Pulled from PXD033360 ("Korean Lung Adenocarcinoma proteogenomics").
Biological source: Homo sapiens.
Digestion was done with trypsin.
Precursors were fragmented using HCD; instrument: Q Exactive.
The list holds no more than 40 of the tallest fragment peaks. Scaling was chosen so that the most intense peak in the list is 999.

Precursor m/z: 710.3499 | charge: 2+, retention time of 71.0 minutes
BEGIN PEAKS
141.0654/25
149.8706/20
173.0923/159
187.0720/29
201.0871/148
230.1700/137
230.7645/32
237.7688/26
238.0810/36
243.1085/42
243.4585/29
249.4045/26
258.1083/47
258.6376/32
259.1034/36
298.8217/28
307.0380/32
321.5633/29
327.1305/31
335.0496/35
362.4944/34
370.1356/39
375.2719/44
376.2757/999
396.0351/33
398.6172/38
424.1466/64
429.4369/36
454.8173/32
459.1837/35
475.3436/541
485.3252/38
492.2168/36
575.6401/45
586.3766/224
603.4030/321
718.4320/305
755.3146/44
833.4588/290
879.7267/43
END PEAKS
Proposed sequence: AEGSNQDDQVK(+229.16)
Assignment confidence: 99%
Modified residues: a TMT 6/10/11-plex tag on K11
Molecular formula: C54[13C]4H95N16[15N]O24
Bond coverage: 8 of 10
Protein: GTPase IMAP family member 2 (GIMAP2, Q9UG22)
Protein positions: 186-196
Stretches of unproven order: A1-E2, S4-N5
Peak annotations:
BEGIN PEAKS
141.0654/25 [?]
149.8706/20 [?]
173.0923/159 [a2+]
187.0720/29 [internal EG]
201.0871/148 [b2+]
230.1700/137 [whole tag]
230.7645/32 [?]
237.7688/26 [?]
238.0810/36 [?]
243.1085/42 [internal NQ]
243.4585/29 [?]
249.4045/26 [?]
258.1083/47 [b3+]
258.6376/32 [?]
259.1034/36 [internal GSN]
298.8217/28 [?]
307.0380/32 [?]
321.5633/29 [?]
327.1305/31 [b4-H2O+]
335.0496/35 [?]
362.4944/34 [?]
370.1356/39 [?]
375.2719/44 [?]
376.2757/999 [y1+]
396.0351/33 [?]
398.6172/38 [?]
424.1466/64 [?]
429.4369/36 [?]
454.8173/32 [?]
459.1837/35 [b5+]
475.3436/541 [y2+]
485.3252/38 [?]
492.2168/36 [?]
575.6401/45 [?]
586.3766/224 [y3-NH3+]
603.4030/321 [y3+]
718.4320/305 [y4+]
755.3146/44 [?]
833.4588/290 [y5+]
879.7267/43 [?]
END PEAKS